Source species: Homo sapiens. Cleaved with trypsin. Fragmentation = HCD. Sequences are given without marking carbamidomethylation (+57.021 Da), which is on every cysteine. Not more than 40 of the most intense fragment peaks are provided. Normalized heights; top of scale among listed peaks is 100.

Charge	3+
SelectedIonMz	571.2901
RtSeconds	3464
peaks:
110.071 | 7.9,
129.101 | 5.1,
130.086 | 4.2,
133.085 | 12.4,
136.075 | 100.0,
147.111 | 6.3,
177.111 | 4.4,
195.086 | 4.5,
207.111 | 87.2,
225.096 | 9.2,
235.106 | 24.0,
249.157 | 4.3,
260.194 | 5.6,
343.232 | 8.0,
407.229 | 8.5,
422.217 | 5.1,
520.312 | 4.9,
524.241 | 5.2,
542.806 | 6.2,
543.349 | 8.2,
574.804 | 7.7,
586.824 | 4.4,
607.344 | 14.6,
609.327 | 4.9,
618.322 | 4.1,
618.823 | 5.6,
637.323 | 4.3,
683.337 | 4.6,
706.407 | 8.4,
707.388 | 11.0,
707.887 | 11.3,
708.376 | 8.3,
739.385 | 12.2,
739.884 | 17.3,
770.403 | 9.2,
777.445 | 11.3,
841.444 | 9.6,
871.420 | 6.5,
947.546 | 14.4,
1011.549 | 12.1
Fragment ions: [(147.111, "y1 +K"), (260.194, "y2 +I"), (407.229, "y3 +M[Oxidation]"), (520.312, "y4 +I"), (607.344, "y5 +S"), (770.403, "y6 +Y"), (841.444, "y7 +A"), (1011.549, "y9 +GL"), (574.804, "y10(2+) +H"), (618.322, "y11(2+) +S"), (739.385, "y13(2+) +LE"), (235.106, "b2 +AY"), (871.420, "b8"), (129.101, "y1-18"), (130.086, "y1-17"), (343.232, "y3-64"), (543.349, "y5-64"), (706.407, "y6-64"), (777.445, "y7-64"), (947.546, "y9-64"), (542.806, "y10-64(2+)"), (707.388, "y13-64(2+)"), (207.111, "a2"), (195.086, "int HG"), (225.096, "int SH"), (110.071, "imm. H"), (136.075, "imm. Y"), (618.823, "y11(2+) 13C"), (707.887, "y13-64(2+) 13C"), (739.884, "y13(2+) 13C")]
Match: AYLESHGLAYSIM[Oxidation]IK
Conf.: 99%
Modifications: oxidation on M13
Chemical formula: C78H122N18O23S
Monoisotopic mass: 1710.8651 Da
Mass error: -9.7 ppm
Intensity explained: 88%
Source protein: Carboxypeptidase A5 (CPA5, Q8WXQ8)
Position in protein: 94-108
Stretches of unproven order: A1-Y2, L3-E4, G7-L8